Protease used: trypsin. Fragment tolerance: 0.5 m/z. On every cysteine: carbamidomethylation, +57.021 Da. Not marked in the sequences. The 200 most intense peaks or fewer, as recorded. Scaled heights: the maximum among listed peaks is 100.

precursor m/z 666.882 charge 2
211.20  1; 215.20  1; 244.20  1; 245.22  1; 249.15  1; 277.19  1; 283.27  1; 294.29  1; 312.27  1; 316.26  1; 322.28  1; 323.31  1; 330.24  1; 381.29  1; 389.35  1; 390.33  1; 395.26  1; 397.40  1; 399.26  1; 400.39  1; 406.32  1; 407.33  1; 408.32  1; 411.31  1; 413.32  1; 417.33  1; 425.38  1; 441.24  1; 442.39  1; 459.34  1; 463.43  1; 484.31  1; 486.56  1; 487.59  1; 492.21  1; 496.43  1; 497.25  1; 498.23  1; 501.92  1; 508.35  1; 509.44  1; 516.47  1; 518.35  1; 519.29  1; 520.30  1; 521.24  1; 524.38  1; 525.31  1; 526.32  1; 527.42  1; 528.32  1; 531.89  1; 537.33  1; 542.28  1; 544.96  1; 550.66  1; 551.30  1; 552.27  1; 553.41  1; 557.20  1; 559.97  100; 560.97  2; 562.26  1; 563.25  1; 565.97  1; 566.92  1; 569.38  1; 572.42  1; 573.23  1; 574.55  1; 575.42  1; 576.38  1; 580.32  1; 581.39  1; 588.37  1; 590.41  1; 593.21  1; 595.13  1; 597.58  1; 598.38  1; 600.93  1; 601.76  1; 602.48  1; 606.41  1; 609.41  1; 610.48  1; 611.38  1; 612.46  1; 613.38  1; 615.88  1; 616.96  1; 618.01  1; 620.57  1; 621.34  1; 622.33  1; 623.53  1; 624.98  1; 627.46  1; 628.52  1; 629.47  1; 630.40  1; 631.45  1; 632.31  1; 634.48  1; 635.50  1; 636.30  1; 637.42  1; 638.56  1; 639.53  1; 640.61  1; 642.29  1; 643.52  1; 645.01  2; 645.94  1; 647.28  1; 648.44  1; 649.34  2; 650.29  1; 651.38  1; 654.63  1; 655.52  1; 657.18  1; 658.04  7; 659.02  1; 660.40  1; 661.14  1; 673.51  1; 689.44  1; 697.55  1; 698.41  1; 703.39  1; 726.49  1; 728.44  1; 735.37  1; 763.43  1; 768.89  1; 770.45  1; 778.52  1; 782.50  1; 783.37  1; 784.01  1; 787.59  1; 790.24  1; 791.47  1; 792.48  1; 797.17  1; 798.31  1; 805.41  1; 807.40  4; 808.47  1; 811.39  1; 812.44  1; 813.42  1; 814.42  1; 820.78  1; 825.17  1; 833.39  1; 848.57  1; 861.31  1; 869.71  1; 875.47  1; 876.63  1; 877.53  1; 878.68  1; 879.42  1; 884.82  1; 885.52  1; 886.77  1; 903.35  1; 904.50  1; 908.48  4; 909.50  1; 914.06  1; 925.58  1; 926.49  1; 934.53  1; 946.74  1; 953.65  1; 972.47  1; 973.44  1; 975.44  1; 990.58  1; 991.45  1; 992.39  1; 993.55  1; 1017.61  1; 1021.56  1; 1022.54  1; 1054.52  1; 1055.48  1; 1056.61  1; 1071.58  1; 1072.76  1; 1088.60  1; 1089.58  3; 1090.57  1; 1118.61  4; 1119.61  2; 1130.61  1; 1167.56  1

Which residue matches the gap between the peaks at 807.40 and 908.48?
gap=101.08; residue=threonine (T); residue mass=101.05

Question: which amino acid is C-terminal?
Residue: lysine (K).

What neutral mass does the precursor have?
Multiplying (m/z − 1.00728) by 2 gives a neutral mass of 1331.749 Da.

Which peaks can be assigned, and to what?
807.40 is y7; 908.48 is y8 +T; 1118.61 is y10 +PI; 559.97 is y10^2; 1089.58 is b10; 658.04 is precursor-H2O^2; 808.47 is y7 isotope; 909.50 is y8 isotope; 1090.57 is b10 isotope; 1119.61 is y10 isotope

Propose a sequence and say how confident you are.
ITPITFPYGVPK
Match probability: 99%

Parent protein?
Large ribosomal subunit protein uL30m (A0A8W8LCD5), residues 126 to 137 (other genes whose proteins hold it: 2).

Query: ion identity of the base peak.
m/z 559.97 is labelled y10^2, which refers to the last 10 residues (PITFPYGVPK), charge 2+.

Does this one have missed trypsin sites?
No.